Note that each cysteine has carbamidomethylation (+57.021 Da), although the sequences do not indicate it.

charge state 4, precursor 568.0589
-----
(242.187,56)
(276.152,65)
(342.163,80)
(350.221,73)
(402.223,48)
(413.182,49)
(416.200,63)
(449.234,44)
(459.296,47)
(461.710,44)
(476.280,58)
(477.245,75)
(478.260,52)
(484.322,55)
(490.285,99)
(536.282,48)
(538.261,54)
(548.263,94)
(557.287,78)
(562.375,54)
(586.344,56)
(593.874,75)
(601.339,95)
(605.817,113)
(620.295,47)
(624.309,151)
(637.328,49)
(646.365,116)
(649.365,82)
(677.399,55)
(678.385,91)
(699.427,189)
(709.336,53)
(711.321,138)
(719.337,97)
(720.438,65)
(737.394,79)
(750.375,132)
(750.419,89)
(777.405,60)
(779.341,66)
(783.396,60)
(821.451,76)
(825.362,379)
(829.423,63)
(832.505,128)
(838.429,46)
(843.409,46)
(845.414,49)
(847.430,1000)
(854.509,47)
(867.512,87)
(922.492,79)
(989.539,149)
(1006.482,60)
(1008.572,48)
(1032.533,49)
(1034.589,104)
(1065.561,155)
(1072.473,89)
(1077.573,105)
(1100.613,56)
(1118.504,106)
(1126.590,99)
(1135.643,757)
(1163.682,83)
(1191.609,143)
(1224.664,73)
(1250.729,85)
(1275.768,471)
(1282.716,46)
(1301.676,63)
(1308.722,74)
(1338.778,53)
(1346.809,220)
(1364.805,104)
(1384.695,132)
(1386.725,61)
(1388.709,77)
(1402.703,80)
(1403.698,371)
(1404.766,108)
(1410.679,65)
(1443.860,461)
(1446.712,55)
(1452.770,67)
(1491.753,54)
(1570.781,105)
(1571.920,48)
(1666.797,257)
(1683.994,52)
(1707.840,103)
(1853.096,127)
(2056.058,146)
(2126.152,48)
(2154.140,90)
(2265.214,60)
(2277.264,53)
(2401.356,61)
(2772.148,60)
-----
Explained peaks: 350.22 = b6++, 449.23 = y4, 562.38 = b5, 699.43 = b6, 750.38 = y7, 829.42 = y8-H2O, 845.41 = y16-H2O++, 847.43 = y8, 867.51 = b8, 1402.70 = y13, 1404.77 = b13-H2O, 1570.78 = y15, 1707.84 = y16
Hits:
1. IVVHLHPAPSNKEPGPFQSSK (confidence 90%)
Formula: C103H161N29O29 | Calculated monoisotopic mass: 2268.2015 Da | Intensity explained: 19% | Backbone bonds with an ion: 6 of 20 | Species: Mus musculus | Observed mass: 2268.206 Da | Order taken from the database: I1-L5, P7-A8, P9-E13, G15-F17, Q18-K21

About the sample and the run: Sampled organism(s): Mus musculus. Proteolytic enzyme: trypsin. Mass spectrometer used: timsTOF Pro. The software merged each recognised isotope cluster into one peak at charge 1.